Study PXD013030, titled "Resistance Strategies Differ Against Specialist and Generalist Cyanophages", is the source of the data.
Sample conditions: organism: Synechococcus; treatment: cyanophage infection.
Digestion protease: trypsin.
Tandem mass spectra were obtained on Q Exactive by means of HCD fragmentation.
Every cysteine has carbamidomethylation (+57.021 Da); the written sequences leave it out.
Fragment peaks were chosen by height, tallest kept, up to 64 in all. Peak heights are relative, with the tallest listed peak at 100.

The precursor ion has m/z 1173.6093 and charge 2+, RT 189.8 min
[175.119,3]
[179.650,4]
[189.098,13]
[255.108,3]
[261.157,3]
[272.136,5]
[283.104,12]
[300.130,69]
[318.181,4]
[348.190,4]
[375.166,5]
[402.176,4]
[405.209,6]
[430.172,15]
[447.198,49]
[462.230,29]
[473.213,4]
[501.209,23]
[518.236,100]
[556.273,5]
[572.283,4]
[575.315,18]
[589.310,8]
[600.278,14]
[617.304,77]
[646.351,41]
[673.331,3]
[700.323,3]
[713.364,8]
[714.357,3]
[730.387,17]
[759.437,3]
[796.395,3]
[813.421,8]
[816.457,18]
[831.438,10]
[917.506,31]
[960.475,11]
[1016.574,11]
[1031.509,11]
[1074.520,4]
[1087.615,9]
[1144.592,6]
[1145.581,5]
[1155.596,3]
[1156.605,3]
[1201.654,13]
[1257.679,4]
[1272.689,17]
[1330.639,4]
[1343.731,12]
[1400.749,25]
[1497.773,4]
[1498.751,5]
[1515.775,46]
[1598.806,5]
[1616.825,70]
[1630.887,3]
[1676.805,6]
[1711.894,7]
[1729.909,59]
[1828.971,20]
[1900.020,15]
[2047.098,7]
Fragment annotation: 646.351 = y7, 917.506 = y10, 462.230 = y5, 575.315 = y6, 816.457 = y9, 1272.689 = y14, 1201.654 = y13, 1016.574 = y11, 1087.615 = y12, 405.209 = y4, 348.190 = y3, 1330.639 = b13, 318.181 = FAV internal, 1074.520 = b10, 261.157 = y2, 759.437 = y8
Peptide call: (fo)-NQFAVLTNGTANAVTGIALGGSNK
Estimated confidence: 80%
Also possible: anything else [20%]